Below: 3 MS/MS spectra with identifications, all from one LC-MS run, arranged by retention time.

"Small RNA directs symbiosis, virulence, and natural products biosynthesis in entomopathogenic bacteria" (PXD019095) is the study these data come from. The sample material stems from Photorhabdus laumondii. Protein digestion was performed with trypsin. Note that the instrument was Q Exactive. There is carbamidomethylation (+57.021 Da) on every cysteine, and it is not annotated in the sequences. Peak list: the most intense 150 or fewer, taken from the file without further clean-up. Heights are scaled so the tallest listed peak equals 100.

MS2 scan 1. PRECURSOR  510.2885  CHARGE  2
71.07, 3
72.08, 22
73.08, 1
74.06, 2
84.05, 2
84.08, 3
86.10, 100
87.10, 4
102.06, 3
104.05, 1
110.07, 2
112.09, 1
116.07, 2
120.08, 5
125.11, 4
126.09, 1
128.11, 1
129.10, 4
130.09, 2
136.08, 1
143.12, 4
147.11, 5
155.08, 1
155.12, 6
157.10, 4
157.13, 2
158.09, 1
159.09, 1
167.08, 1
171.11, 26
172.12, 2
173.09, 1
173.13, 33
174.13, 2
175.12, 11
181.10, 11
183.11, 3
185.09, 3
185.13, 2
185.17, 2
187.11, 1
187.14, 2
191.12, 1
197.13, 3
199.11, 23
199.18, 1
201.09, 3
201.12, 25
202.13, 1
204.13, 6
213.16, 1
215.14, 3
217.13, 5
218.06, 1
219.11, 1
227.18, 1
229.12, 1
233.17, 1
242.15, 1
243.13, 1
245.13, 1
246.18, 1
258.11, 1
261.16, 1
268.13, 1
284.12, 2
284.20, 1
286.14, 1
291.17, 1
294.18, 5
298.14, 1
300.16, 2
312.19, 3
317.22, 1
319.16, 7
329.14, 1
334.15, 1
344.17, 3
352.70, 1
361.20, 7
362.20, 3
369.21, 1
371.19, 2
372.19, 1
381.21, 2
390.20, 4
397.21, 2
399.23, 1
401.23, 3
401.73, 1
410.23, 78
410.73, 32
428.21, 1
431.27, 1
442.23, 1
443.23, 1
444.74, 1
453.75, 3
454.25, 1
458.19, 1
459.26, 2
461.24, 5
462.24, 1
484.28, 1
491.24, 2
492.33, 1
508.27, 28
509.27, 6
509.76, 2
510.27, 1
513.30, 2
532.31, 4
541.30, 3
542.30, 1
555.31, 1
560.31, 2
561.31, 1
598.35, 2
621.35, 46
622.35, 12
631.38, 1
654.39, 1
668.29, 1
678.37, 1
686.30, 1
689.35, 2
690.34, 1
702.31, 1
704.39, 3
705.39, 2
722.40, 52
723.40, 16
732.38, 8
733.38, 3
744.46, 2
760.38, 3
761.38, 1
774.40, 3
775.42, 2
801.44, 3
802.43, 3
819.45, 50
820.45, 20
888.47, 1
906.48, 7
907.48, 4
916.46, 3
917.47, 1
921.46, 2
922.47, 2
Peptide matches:
* LSPTLFWR | 0.99
Modifications: none
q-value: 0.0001
Assignments: 74.06 -> Imm-T; 86.10 -> Imm-L/I; 87.10 -> Imm-L/I+i; 112.09 -> Imm-R-NH3; 120.08 -> Imm-F; 157.10 -> internal-SP-CO; 158.09 -> y1-NH3; 159.09 -> Imm-W; 167.08 -> internal-SP-H2O; 171.11 -> internal-PT-CO; 172.12 -> internal-PT-CO+i; 173.13 -> a2; 174.13 -> a2+i; 175.12 -> y1; 181.10 -> internal-PT-H2O; 183.11 -> b2-H2O; 185.09 -> internal-SP; 187.14 -> internal-TL-CO; 197.13 -> internal-TL-H2O; 199.11 -> internal-PT; 201.12 -> b2; 202.13 -> b2+i; 215.14 -> internal-TL; 233.17 -> internal-LF-CO; 261.16 -> internal-LF; 268.13 -> internal-SPT-H2O; 286.14 -> internal-SPT; 294.18 -> internal-PTL-H2O; 312.19 -> internal-PTL; 334.15 -> internal-FW; 344.17 -> y2-NH3; 352.70 -> y5-H2O(2+); 361.20 -> y2; 362.20 -> internal-TLF; 381.21 -> b4-H2O; 399.23 -> b4; 401.23 -> y6-H2O(2+); 401.73 -> y6-H2O(2+)+i; 410.23 -> y6(2+); 410.73 -> y6(2+)+i; 444.74 -> y7-H2O(2+); 453.75 -> y7(2+); 454.25 -> y7(2+)+i; 459.26 -> internal-PTLF; 491.24 -> y3-NH3; 508.27 -> y3; 509.27 -> y3+i; 510.27 -> y3+2i; 621.35 -> y4; 622.35 -> y4+i; 704.39 -> y5-H2O; 705.39 -> y5-H2O+i; 722.40 -> y5; 723.40 -> y5+i; 801.44 -> y6-H2O; 802.43 -> y6-NH3; 819.45 -> y6; 820.45 -> y6+i; 888.47 -> y7-H2O; 906.48 -> y7; 907.48 -> y7+i

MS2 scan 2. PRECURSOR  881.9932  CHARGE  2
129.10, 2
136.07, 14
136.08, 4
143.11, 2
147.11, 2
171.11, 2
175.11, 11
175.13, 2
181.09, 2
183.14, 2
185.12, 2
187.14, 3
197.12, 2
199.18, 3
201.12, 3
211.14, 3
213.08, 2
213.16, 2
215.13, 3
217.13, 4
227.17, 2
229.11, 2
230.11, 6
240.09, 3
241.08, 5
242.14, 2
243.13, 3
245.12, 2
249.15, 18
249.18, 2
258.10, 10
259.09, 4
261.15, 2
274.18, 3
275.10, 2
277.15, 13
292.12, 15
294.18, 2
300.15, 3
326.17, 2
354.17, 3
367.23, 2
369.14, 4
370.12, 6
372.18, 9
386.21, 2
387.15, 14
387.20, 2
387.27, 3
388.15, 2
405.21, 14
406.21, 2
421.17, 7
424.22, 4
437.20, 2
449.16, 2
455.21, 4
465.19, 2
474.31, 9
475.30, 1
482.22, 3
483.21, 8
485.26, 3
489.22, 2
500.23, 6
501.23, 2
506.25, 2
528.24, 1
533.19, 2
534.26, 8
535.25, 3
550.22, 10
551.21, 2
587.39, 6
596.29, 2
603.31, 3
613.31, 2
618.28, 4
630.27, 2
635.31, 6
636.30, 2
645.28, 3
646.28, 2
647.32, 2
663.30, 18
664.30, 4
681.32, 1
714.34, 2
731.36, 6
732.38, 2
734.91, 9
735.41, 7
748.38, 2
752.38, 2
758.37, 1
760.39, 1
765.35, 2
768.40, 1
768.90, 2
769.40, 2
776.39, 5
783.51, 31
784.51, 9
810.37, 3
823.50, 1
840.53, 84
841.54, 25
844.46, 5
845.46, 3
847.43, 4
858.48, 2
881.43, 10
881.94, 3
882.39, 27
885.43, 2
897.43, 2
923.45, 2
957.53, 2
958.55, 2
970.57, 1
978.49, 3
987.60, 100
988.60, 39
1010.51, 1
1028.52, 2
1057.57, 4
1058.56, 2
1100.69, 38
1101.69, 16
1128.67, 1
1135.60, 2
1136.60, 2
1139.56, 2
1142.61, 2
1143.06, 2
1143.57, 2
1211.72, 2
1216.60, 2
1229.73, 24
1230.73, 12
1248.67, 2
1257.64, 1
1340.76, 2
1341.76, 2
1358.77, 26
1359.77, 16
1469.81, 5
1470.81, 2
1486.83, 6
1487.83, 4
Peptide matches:
* IYQEEIFGPVLSIVR | 0.99
Modifications: none
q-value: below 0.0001
Assignments: 259.09 -> internal-EE; 354.17 -> internal-EEI-H2O; 369.14 -> internal-QEE-H2O; 372.18 -> internal-EEI; 387.15 -> internal-QEE; 387.27 -> y3; 388.15 -> internal-QEE+i; 405.21 -> b3; 421.17 -> internal-YQE; 474.31 -> y4; 475.30 -> y4+i; 500.23 -> internal-QEEI; 501.23 -> internal-QEEI+i; 506.25 -> a4; 534.26 -> b4; 550.22 -> internal-YQEE; 551.21 -> internal-YQEE+i; 587.39 -> y5; 635.31 -> a5; 636.30 -> a5+i; 645.28 -> b5-H2O; 646.28 -> b5-NH3; 663.30 -> b5; 664.30 -> b5+i; 734.91 -> y13-H2O(2+); 735.41 -> y13-H2O(2+)+i; 748.38 -> a6; 758.37 -> b6-H2O; 776.39 -> b6; 783.51 -> y7; 784.51 -> y7+i; 823.50 -> y8-NH3; 840.53 -> y8; 841.54 -> y8+i; 923.45 -> b7; 970.57 -> y9-NH3; 987.60 -> y9; 988.60 -> y9+i; 1100.69 -> y10; 1101.69 -> y10+i; 1211.72 -> y11-H2O; 1229.73 -> y11; 1230.73 -> y11+i; 1340.76 -> y12-H2O; 1341.76 -> y12-H2O+i; 1358.77 -> y12; 1359.77 -> y12+i; 1469.81 -> y13-NH3; 1470.81 -> y13-NH3+i; 1486.83 -> y13; 1487.83 -> y13+i

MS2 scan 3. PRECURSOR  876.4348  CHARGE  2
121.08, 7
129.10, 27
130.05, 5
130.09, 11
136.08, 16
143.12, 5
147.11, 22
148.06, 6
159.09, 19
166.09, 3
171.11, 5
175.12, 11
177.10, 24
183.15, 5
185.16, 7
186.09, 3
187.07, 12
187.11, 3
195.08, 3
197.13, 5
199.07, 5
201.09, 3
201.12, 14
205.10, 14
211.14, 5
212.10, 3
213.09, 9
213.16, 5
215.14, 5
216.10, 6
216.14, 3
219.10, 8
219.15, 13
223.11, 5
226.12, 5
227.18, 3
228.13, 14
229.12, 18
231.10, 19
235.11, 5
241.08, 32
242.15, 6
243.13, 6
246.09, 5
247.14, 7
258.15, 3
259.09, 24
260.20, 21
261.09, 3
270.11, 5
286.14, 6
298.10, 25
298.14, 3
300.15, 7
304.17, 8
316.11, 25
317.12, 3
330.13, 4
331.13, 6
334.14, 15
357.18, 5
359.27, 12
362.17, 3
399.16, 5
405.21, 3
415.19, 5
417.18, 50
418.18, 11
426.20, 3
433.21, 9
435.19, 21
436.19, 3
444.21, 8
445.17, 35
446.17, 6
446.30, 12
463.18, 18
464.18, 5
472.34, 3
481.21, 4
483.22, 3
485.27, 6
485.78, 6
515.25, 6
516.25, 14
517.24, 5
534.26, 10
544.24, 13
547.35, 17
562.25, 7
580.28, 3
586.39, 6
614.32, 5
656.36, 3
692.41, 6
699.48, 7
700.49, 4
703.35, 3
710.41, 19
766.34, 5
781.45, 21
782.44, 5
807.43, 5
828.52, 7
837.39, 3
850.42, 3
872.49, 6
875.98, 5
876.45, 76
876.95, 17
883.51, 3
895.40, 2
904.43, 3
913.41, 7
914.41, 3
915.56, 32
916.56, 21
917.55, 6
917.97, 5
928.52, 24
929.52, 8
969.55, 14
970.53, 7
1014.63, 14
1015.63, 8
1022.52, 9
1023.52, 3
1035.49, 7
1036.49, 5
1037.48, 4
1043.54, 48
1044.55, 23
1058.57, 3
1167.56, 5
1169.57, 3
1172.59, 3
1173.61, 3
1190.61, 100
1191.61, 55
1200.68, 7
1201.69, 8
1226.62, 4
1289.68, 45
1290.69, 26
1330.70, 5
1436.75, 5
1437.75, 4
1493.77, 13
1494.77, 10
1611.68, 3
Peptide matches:
* EEGFVFDFAYTSVLK | 0.99
Modifications: none
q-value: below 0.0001
Assignments: 129.10 -> y1-H2O; 130.09 -> y1-NH3; 136.08 -> Imm-Y; 147.11 -> y1; 177.10 -> internal-GF-CO; 185.16 -> internal-VL-CO; 187.07 -> internal-EG; 187.11 -> internal-SV; 205.10 -> internal-GF; 213.16 -> internal-VL; 219.15 -> internal-FV-CO; 231.10 -> a2; 235.11 -> internal-AY; 241.08 -> b2-H2O; 247.14 -> internal-FV; 259.09 -> b2; 260.20 -> y2; 298.10 -> b3-H2O; 304.17 -> internal-GFV; 316.11 -> b3; 317.12 -> b3+i; 334.14 -> internal-EGF; 359.27 -> y3; 362.17 -> internal-VFD; 433.21 -> internal-EGFV; 435.19 -> a4; 436.19 -> a4+i; 445.17 -> b4-H2O; 446.17 -> b4-H2O+i; 446.30 -> y4; 463.18 -> b4; 464.18 -> b4+i; 481.21 -> internal-FDFA; 483.22 -> internal-FAYT; 534.26 -> a5; 544.24 -> b5-H2O; 547.35 -> y5; 562.25 -> b5; 710.41 -> y6; 781.45 -> y7; 928.52 -> y8; 929.52 -> y8+i; 1043.54 -> y9; 1044.55 -> y9+i; 1172.59 -> y10-H2O; 1173.61 -> y10-H2O+i; 1190.61 -> y10; 1191.61 -> y10+i; 1289.68 -> y11; 1290.69 -> y11+i; 1436.75 -> y12; 1437.75 -> y12+i; 1493.77 -> y13; 1494.77 -> y13+i